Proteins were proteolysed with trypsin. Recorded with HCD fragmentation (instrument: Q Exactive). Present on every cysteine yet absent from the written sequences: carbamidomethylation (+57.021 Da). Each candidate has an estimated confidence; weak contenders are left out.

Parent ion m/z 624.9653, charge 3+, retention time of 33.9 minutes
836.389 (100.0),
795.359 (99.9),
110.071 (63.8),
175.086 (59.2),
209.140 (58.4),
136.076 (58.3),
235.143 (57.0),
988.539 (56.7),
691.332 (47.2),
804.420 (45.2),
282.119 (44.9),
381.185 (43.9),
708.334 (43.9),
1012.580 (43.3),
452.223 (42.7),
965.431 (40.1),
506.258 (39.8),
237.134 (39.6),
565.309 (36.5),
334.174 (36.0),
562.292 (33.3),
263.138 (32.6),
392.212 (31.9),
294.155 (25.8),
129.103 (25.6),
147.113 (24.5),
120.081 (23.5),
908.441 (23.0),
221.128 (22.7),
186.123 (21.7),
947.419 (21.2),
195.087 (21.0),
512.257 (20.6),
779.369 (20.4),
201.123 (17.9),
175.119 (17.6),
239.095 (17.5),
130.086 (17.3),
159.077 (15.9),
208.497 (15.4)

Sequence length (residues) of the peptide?
A total of 18 residues.

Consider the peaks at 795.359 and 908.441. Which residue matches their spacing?
The peaks are 113.082 apart, matching leucine or isoleucine (L/I) with residue mass 113.084.

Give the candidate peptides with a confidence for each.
{"GSHVAIDDIEGAW[Oxidation]NSGTK": 0.90}

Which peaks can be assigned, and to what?
110.071: imm(H); 129.103: y1-H2O; 130.086: y1-NH3; 147.113: y1; 159.077: int. GT; 209.140: int. HV-CO; 237.134: int. HV; 282.119: b3; 381.185: b4; 392.212: y4; 452.223: b5; 506.258: y5; 565.309: b6; 708.334: y6; 779.369: y7; 795.359: b8; 836.389: y8; 908.441: b9; 947.419: y9-H2O; 965.431: y9

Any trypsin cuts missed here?
No.

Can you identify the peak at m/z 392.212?
At m/z 392.212 the ion is y4, which denotes the last 4 residues (SGTK), charge 1+.

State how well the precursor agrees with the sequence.
Compared with the calculated m/z (624.9623), the error amounts to +4.9 ppm.